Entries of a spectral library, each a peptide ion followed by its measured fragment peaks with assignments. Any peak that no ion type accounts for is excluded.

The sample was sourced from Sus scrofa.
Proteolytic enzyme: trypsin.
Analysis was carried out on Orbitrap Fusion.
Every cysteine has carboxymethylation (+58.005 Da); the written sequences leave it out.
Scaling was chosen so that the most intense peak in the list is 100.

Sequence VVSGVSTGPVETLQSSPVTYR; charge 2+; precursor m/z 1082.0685
{171.149, 12}(a2) {175.119, 20}(y1) {244.128, 13}(int. VSG) {315.202, 16}(a4)
{325.188, 15}(b4-H2O) {331.164, 10}(int. SGVS) {338.183, 12}(y2) {343.198, 52}(b4)
{414.273, 33}(a5) {439.227, 27}(y3) {442.266, 15}(b5) {511.292, 10}(b6-H2O)
{635.351, 57}(y5) {669.360, 13}(b8-H2O) {722.386, 23}(y6) {767.402, 14}(y14++)
{809.418, 60}(y7) {937.475, 54}(y8) {1050.562, 30}(y9) {1151.608, 59}(y10)
{1280.645, 53}(y11) {1476.768, 100}(y13) {1533.794, 89}(y14) {1634.828, 37}(y15)
{1635.840, 48}(y15 M+1) {1721.877, 61}(y16)
How sure: very strong, 99%

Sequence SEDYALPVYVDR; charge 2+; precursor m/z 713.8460
{136.075, 4}(Imm-Y) {175.118, 7}(y1) {189.087, 6}(a2) {217.081, 8}(b2)
{235.107, 2}(int. YA) {251.102, 5}(int. DY-CO) {279.098, 3}(int. DY) {314.098, 2}(b3-H2O)
{332.109, 19}(b3) {350.135, 8}(int. DYA) {467.177, 4}(a4) {477.161, 3}(b4-H2O)
{495.173, 3}(b4) {538.213, 3}(a5) {548.200, 8}(b5-H2O) {552.279, 4}(y4)
{566.209, 9}(b5) {661.286, 3}(b6-H2O) {679.294, 3}(b6) {748.399, 100}(y6)
{861.483, 26}(y7) {932.520, 25}(y8) {1095.585, 8}(y9) {1210.610, 12}(y10)
How sure: very strong, 99%